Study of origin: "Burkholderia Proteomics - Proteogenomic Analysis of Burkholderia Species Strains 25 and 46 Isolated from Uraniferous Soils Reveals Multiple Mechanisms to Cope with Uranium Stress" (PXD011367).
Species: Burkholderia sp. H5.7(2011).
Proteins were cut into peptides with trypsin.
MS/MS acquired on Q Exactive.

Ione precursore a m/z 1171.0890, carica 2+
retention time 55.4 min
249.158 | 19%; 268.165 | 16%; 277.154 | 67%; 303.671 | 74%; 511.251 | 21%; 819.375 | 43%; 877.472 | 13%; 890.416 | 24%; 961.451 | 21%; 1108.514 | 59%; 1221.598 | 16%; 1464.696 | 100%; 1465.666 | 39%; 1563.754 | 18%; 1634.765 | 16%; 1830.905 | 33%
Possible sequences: unassigned